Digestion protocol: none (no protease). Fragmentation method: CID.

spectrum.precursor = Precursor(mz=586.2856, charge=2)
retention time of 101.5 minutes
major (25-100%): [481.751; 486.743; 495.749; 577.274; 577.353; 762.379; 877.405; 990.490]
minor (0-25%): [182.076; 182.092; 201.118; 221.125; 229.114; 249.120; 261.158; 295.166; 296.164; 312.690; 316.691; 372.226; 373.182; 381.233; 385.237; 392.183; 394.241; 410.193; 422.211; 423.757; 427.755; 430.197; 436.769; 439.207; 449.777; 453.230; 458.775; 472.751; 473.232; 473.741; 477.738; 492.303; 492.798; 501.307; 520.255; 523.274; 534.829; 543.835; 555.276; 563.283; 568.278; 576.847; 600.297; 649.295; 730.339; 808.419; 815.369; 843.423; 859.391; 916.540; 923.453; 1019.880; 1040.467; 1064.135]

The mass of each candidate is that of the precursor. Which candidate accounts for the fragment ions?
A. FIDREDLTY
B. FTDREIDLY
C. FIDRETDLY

(B)
How many b and y ions match? 3 for A, 13 for B and 8 for C.

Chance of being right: 0.99
Labelled peaks: 990.49: b8, 495.75: b8++, 877.41: b7, 577.27: precursor-H2O++, 762.38: b6, 486.74: b8-H2O++, 295.17: y2, 439.21: b7++, 410.19: y3, 923.45: y7, 649.30: b5, 859.39: b7-H2O, 520.26: b4, 392.18: y3-H2O, 808.42: y6, 523.27: y4, 249.12: b2, 430.20: b7-H2O++, 373.18: b6-NH3++